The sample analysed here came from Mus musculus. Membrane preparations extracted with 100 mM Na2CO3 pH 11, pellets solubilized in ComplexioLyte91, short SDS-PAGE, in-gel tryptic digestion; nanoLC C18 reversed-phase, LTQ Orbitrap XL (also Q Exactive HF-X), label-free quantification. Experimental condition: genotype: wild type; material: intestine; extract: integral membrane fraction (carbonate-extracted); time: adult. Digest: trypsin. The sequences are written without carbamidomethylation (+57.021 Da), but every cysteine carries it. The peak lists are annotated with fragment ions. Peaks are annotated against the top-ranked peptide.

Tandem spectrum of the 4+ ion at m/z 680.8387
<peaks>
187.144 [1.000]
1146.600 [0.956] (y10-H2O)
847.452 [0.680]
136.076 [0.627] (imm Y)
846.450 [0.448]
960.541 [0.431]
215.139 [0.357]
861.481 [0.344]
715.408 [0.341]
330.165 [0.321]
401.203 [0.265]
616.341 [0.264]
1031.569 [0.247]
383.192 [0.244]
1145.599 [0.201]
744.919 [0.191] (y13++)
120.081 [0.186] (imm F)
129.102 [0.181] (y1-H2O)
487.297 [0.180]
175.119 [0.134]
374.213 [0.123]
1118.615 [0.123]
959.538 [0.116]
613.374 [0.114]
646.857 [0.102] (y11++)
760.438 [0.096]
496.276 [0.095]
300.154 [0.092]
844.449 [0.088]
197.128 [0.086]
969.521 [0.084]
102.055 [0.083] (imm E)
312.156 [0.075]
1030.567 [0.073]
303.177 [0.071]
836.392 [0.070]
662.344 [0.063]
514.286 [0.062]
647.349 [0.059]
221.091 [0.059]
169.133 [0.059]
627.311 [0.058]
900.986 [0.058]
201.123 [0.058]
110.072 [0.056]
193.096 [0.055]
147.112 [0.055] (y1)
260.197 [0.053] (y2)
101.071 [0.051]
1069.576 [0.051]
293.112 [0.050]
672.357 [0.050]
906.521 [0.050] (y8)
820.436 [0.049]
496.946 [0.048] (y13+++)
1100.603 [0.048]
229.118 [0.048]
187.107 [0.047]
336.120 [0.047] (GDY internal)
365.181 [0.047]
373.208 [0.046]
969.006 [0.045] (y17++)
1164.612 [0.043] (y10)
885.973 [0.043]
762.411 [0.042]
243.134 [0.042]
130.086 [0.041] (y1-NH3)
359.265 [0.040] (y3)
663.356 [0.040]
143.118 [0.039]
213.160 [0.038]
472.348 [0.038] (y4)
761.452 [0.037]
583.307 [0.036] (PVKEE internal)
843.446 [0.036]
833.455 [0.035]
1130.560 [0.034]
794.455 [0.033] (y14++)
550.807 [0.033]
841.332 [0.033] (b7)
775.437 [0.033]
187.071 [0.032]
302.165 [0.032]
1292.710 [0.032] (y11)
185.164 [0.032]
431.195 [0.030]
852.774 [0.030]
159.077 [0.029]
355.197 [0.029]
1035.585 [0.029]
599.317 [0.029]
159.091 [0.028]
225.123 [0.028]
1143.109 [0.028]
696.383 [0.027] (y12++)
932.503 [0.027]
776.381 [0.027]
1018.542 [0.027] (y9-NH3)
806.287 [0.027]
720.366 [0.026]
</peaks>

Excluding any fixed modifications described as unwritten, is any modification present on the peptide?
None to report.

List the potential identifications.
YNEETFGYEVPVKEEGDYVLVLK [highly likely]
Apparently also in the isolation window: TIDALMVELAQR, charge 2, m/z 680.37; its peaks: y1 175.119, b2 215.139, y2 303.177, b3 330.165, y3 374.213, b4 401.203, y4 487.297, b5 514.286, y5 616.341, y6 715.408, y7 846.450, y8 959.538, y9 1030.567, y10 1145.599